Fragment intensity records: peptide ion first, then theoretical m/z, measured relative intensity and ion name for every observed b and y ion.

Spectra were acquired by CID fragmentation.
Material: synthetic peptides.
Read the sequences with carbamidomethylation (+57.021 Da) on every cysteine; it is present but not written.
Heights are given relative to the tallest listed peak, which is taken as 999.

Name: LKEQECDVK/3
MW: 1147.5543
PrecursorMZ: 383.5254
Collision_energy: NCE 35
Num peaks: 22
147.113 74 y1+
181.108 12 y3++
186.118 6 b3++
242.186 139 b2+
246.181 306 y2+
250.147 35 b4++
261.123 31 y4++
314.669 101 b5++
325.644 53 y5++
361.208 470 y3+
389.674 7 y6++
394.684 9 b6++
452.197 336 b7++
454.195 99 y7++
499.287 76 b4+
501.732 51 b8++
518.242 999 y8++
521.239 310 y4+
628.330 37 b5+
650.281 89 y5+
903.388 19 b7+
907.383 4 y7+

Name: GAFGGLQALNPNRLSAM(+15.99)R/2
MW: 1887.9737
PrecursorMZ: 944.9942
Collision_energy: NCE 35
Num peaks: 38
322.154 6 y2+
333.156 3 b4+
390.177 21 b5+
393.191 27 y3+
480.223 52 y4+
503.261 125 b6+
537.777 54 y9++
593.308 95 y5+
594.319 49 y10++
629.838 68 y11++
631.320 102 b7+
693.867 80 y12++
702.357 205 b8+
705.386 49 b14++
748.902 66 b15++
749.409 61 y6+
750.409 133 y13++
784.421 157 b16++
815.441 376 b9+
857.938 199 b17++
863.452 216 y7+
880.965 999 y16++
916.483 781 y17++
929.484 472 b10+
960.504 97 y8+
1026.537 93 b11+
1074.547 80 y9+
1187.631 87 y10+
1296.681 206 b13+
1386.727 34 y12+
1409.765 180 b14+
1496.797 150 b15+
1499.811 7 y13+
1556.833 7 y14+
1567.834 130 b16+
1613.854 25 y15+
1714.869 208 b17+
1760.922 35 y16+

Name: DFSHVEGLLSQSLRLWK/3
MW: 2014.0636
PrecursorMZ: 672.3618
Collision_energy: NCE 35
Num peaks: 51
244.100 4 b4++
263.103 47 b2+
301.692 10 y4++
333.192 51 y2+
350.135 24 b3+
358.156 4 b6++
358.234 4 y5++
386.667 5 b7++
401.750 24 y6++
443.209 20 b8++
446.276 45 y3+
465.780 31 y7++
487.194 123 b4+
499.751 26 b9++
509.296 149 y8++
543.267 29 b10++
565.838 63 y9++
586.262 212 b5+
602.377 68 y4+
607.296 24 b11++
622.380 57 y10++
650.812 348 b12++
650.890 348 y11++
707.354 22 b13++
715.412 896 y12++
715.461 896 y5+
764.946 999 y13++
772.326 49 b7+
785.405 287 b14++
802.493 198 y6+
833.475 605 y14++
841.947 372 b15++
876.991 913 y15++
885.410 218 b8+
930.552 85 y7+
934.986 169 b16++
950.526 5 y16++
998.494 115 b9+
1017.584 137 y8+
1085.526 24 b10+
1130.668 16 y9+
1213.585 9 b11+
1243.752 1 y10+
1300.617 9 b12+
1300.774 9 y11+
1413.701 3 b13+
1429.816 6 y12+
1528.885 1 y13+
1569.802 2 b14+
1665.943 1 y14+
1682.886 1 b15+

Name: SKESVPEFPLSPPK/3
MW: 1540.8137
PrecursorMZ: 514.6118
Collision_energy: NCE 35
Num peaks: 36
147.113 1 y1+
171.113 3 y3++
173.092 4 b3++
214.629 2 y4++
216.134 18 b2+
244.166 20 y2+
266.142 16 b5++
314.669 34 b6++
319.697 999 y6++
341.218 155 y3+
345.177 11 b3+
379.190 118 b7++
393.231 317 y7++
428.250 152 y4+
432.209 17 b4+
452.724 811 b8++
457.753 10 y8++
501.251 52 b9++
506.279 772 y9++
531.277 557 b5+
541.334 90 y5+
555.813 24 y10++
601.309 106 b11++
628.330 22 b6+
638.387 987 y6+
663.851 22 y12++
698.361 14 b13++
727.898 2 y13++
757.373 257 b7+
785.456 147 y7+
904.441 334 b8+
914.498 24 y8+
1011.551 19 y9+
1114.578 1 b10+
1197.651 1 y11+
1201.610 1 b11+

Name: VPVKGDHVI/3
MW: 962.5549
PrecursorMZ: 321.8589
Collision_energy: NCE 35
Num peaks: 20
132.102 16 y1+
197.128 26 b2+
231.170 9 y2+
241.160 4 b5++
242.132 37 y4++
296.197 4 b3+
298.674 23 b6++
334.690 1 y6++
367.203 103 b7++
368.229 2 y3+
384.224 102 y7++
416.737 81 b8++
424.292 20 b4+
432.751 999 y8++
481.313 2 b5+
483.256 3 y4+
540.278 1 y5+
596.340 1 b6+
668.373 6 y6+
733.399 1 b7+

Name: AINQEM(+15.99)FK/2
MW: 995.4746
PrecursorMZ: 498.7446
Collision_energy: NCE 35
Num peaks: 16
147.113 10 y1+
185.128 164 b2+
294.181 55 y2+
299.171 52 b3+
349.663 4 y5++
406.684 670 y6++
427.230 40 b4+
441.217 61 y3+
463.226 66 y7++
556.273 33 b5+
570.259 158 y4+
698.318 150 y5+
703.308 38 b6+
812.361 999 y6+
850.376 46 b7+
925.445 1 y7+

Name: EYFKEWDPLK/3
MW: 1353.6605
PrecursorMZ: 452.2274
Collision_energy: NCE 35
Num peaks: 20
147.113 75 y1+
179.128 87 y3++
236.642 84 y4++
260.197 58 y2+
293.113 16 b2+
329.682 170 y5++
349.163 23 b5++
357.250 732 y3+
394.203 364 y6++
440.182 972 b3+
458.250 999 y7++
472.277 728 y4+
499.716 64 b7++
531.785 587 y8++
568.277 17 b4+
604.785 106 b9++
658.356 191 y5+
697.319 4 b5+
787.398 28 y6+
1095.478 2 b8+

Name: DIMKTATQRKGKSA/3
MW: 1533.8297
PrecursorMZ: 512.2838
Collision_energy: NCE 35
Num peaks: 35
153.095 1 y3++
177.087 18 y2+
229.118 76 b2+
295.154 2 b5++
305.182 4 y3+
323.703 4 y6++
330.673 2 b6++
360.159 18 b3+
362.203 11 y4+
381.197 4 b7++
387.733 9 y7++
438.257 48 y8++
473.775 400 y9++
488.254 27 b4+
490.298 134 y5+
523.277 11 b9++
524.299 257 y10++
587.324 22 b10++
588.346 390 y11++
589.301 91 b5+
615.835 17 b11++
646.399 112 y6+
653.867 999 y12++
660.339 19 b6+
679.882 155 b12++
710.409 10 y13++
723.398 17 b13++
761.386 4 b7+
774.458 6 y7+
875.506 7 y8+
889.445 2 b8+
946.543 10 y9+
1045.546 1 b9+
1047.591 13 y10+
1175.686 1 y11+

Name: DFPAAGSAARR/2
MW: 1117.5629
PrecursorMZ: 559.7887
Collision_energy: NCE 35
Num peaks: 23
175.119 9 y1+
263.103 2 b2+
280.667 1 y5++
309.178 2 y6++
331.220 1 y2+
344.696 6 y7++
360.155 4 b3+
380.215 6 y8++
402.257 3 y3+
428.741 104 y9++
431.193 4 b4+
472.733 2 b10++
473.294 3 y4+
502.230 999 b5+
502.275 999 y10++
617.348 11 y6+
646.283 1 b7+
688.385 6 y7+
717.320 1 b8+
759.422 5 y8+
788.357 1 b9+
856.475 4 y9+
944.458 18 b10+